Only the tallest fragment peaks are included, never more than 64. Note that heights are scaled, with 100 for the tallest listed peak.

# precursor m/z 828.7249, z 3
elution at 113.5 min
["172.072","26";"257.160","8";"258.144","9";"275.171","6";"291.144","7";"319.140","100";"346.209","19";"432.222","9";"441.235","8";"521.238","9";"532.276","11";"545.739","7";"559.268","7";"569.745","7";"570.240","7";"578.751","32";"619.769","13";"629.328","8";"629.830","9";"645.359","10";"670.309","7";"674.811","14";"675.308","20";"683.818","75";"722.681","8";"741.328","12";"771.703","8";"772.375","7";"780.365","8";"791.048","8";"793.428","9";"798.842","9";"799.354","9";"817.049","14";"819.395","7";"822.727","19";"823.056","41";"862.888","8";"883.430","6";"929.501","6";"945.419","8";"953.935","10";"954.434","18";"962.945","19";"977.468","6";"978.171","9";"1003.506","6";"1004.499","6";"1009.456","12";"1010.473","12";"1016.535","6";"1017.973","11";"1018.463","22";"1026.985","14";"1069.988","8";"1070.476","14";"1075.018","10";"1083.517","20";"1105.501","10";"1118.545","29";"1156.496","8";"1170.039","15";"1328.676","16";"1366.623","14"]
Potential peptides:
1) NGFIQSLKDDPSQSANVLGEAQK, carrying a calcium ion in place of two protons (+37.947 Da) at an undetermined site - 90%
Observed mass: 2483.153 Da
What each peak is:
  319.140 b3
  823.056 prec-NH3+++
  578.751 b10++
  172.072 b2
  1018.463 y19-NH3++
  1083.517 y20++
  822.727 prec-H2O+++
  962.945 y18++
  346.209 y3
  954.434 y18-NH3++
  1328.676 y13
  1026.985 y19++
  741.328 y14++
  532.276 y5
  1017.973 y19-H2O++
  1105.501 b21++
  645.359 y6
  953.935 y18-H2O++
  1075.018 y20-NH3++
  432.222 b4
  798.842 y15++
  258.144 y2-NH3
  1069.988 b20++
  722.681 y20+++
  1156.496 b10
  862.888 y16++
  771.703 y21+++
  257.160 y2-H2O
  291.144 a3
  570.240 b10-NH3++
  569.745 b10-H2O++
  929.501 y9
  1003.506 b9
  1016.535 y10
  275.171 y2

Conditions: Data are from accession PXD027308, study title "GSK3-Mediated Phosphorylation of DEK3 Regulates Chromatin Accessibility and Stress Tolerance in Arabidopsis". organism=Arabidopsis thaliana. The sample: material: seedling nuclei; time: 10 days old; genotype: DEK3-GFP wild type; treatment: GFP immunoprecipitation; extract: anti-GFP pull-down of cross-linked nuclear extract. The protease here was trypsin. The fragmentation method was HCD, and the measurements were made on Q Exactive.